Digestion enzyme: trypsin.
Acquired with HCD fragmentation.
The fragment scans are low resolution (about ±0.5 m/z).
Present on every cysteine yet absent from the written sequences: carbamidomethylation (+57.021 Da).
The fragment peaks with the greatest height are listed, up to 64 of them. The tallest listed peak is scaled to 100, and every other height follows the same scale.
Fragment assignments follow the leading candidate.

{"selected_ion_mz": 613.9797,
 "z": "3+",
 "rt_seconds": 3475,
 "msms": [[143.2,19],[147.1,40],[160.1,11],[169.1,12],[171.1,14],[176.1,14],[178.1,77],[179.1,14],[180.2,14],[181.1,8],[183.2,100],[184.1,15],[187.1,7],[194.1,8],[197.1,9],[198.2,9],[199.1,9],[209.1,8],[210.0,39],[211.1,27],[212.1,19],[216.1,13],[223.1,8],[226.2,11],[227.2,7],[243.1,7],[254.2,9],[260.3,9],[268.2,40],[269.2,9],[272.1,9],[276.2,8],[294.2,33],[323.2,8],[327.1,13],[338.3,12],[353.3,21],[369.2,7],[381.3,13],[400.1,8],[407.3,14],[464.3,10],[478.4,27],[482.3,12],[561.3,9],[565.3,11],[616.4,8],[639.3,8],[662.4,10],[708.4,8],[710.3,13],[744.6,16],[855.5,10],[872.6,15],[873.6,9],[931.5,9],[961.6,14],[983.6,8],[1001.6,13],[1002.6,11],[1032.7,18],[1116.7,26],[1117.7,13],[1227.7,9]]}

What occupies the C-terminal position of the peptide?
The residue is lysine (K).

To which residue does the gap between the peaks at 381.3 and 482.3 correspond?
The difference is 101.0, which corresponds to threonine (T), residue mass 101.0.

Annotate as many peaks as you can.
- y1, 147.1
- y2, 294.2
- y3, 407.3
- y4, 478.4
- y6, 744.6
- y7, 872.6
- y8, 1001.6
- y9, 1116.7
- b3, 268.2
- b4, 381.3
- b5, 482.3
- y2-H2O, 276.2
- y7-NH3, 855.5
- y8-H2O, 983.6
- b5-H2O, 464.3
- b13-H2O²⁺, 708.4
- a2, 183.2
- a4, 353.3
- y7 13C, 873.6
- y9 13C, 1117.7

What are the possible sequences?
PLGLTNQDEQEHALFK (99%)

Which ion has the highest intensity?
m/z 183.2 is assigned as a2, that is, the first 2 residues (PL), charge 1+, minus CO.